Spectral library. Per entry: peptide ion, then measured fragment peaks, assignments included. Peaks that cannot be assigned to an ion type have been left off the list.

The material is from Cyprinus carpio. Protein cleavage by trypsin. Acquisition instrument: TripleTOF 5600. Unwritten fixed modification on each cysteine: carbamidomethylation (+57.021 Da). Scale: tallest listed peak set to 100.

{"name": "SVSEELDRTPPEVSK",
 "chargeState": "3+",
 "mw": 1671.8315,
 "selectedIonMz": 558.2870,
 "peaks": [[129.10, 13, "y1-H2O+"], [159.11, 79, "a2+"], [187.11, 18, "b2+"], [234.14, 28, "y2+"], [333.21, 7, "y3+"], [346.12, 8, "internal SEE"], [635.83, 9, "y11++"], [656.36, 16, "y6+"], [757.41, 8, "y7+"], [1028.55, 7, "y9+"], [1141.64, 7, "y10+"], [1253.61, 10, "y11-NH3+"], [1486.74, 100, "y13+"]]}
Confidence in the match: firm, 99%

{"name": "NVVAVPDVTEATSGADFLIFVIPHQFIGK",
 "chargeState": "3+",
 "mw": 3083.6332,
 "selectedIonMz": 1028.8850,
 "peaks": [[120.08, 3, "immonium F"], [129.10, 3, "y1-H2O+"], [171.11, 3, "internal VA"], [186.12, 23, "a2+"], [214.12, 28, "b2+"], [235.12, 11, "internal PH"], [270.18, 4, "internal VVA"], [312.16, 11, "internal VPD"], [313.19, 49, "b3+"], [330.17, 4, "internal VTE"], [363.18, 8, "internal PHQ"], [384.22, 54, "b4+"], [413.21, 9, "internal PDVT"], [466.26, 4, "b5-NH3+"], [483.29, 13, "b5+"], [510.24, 10, "internal PHQF"], [542.25, 6, "internal PDVTE"], [575.32, 4, "y5-NH3+"], [592.35, 5, "y5+"], [613.28, 5, "internal PDVTEA"], [680.35, 6, "internal PHQFIG"], [729.41, 6, "y6+"], [826.46, 100, "y7+"], [939.54, 15, "y8+"], [1038.61, 8, "y9+"], [1185.68, 25, "y10+"], [1298.75, 11, "y11+"], [1301.68, 26, "y24++"], [1351.21, 2, "y25++"], [1411.86, 5, "y12+"], [1558.94, 11, "y13+"], [1673.96, 5, "y14+"], [1744.99, 4, "y15+"]]}
Confidence in the match: firm, 99%

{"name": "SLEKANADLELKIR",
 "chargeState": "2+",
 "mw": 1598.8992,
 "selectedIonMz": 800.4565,
 "peaks": [[173.13, 71, "a2+"], [201.12, 21, "b2+"], [330.17, 29, "b3+"], [399.27, 17, "y3-NH3+"], [416.30, 29, "y3+"], [458.27, 22, "b4+"], [511.29, 29, "b5-H2O+"], [529.31, 21, "b5+"], [529.38, 29, "y4+"], [635.88, 25, "y11++"], [771.51, 68, "y6+"], [886.54, 64, "y7+"], [957.57, 41, "y8+"], [1071.62, 68, "y9+"], [1142.66, 100, "y10+"], [1270.75, 12, "y11+"]]}
Confidence in the match: firm, 99%